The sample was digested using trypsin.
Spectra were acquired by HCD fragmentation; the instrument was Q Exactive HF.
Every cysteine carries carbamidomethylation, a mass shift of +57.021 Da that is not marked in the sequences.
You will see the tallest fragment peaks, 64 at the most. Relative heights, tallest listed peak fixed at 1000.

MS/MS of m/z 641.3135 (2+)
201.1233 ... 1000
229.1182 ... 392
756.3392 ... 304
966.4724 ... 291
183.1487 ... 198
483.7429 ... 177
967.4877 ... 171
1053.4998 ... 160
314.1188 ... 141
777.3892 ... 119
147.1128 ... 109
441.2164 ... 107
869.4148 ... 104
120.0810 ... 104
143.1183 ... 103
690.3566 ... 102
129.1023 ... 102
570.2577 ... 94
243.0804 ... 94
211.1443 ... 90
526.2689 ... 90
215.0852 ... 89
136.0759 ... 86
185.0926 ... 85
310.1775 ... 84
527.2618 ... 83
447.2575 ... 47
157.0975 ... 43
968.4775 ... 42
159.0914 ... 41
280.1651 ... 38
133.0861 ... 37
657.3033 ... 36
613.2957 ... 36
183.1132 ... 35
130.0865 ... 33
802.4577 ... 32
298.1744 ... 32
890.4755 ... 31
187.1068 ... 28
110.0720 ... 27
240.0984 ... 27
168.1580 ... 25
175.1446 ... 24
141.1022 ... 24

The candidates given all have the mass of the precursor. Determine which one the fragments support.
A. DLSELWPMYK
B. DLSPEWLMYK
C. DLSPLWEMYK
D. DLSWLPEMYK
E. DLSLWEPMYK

Candidate C: DLSPLWEMYK.

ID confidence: high, 99%
Peak identities: y1-H2O at 129.1023 | y1-NH3 at 130.0865 | Imm-Y at 136.0759 | y1 at 147.1128 | internal SP-CO at 157.0975 | Imm-W at 159.0914 | internal PL-CO at 183.1487 | internal SP at 185.0926 | a2 at 201.1233 | internal PL at 211.1443 | b2 at 229.1182 | internal LSP-H2O at 280.1651 | internal LSP at 298.1744 | y2 at 310.1775 | y3 at 441.2164 | y7^2+ at 483.7429 | internal PLWE at 526.2689 | y8^2+ at 527.2618 | y4 at 570.2577 | internal PLWEM at 657.3033 | y5 at 756.3392 | y6 at 869.4148 | y7 at 966.4724 | y8 at 1053.4998